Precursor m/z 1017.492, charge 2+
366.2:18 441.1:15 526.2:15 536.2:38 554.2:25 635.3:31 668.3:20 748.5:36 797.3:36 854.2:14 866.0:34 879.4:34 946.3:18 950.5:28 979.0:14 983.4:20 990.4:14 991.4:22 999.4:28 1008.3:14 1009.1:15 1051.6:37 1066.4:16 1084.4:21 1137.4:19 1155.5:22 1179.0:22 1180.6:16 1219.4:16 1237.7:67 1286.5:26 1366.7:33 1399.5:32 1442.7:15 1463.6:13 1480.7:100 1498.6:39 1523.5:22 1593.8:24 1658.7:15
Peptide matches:
1. SSEHINEGETAMLVC(+57.02)K(+229.16) (firm)
PTMs: carbamidomethylation on C15 and a TMT 6/10/11-plex tag on K16; Chemical formula: C81[13C]4H141N22[15N]O30S2; Backbone bonds with an ion: 13 of 15; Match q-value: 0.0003; Taxon: Homo sapiens; Neutral mass: 2032.969 Da
Peak annotations:
441.1: b4
526.2: a5
536.2: y2
554.2: b5
635.3: y3
668.3: b6
748.5: y4
797.3: b7
854.2: b8
866.0: y13^2+
879.4: y5
950.5: y6
983.4: b9
1008.3: precursor-H2O^2+
1051.6: y7
1066.4: b10-H2O
1084.4: b10
1137.4: b11-H2O
1155.5: b11
1180.6: y8
1237.7: y9
1286.5: b12
1366.7: y10
1399.5: b13
1463.6: y11-NH3
1480.7: y11
1498.6: b14
1593.8: y12
1658.7: b15

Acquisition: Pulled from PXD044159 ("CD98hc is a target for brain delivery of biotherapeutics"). The material is from Homo sapiens. Enzyme: trypsin. Mass spectrometer: Orbitrap Fusion. Fragmentation method: CID. Low-resolution MS/MS; allow 0.5 m/z on fragment masses.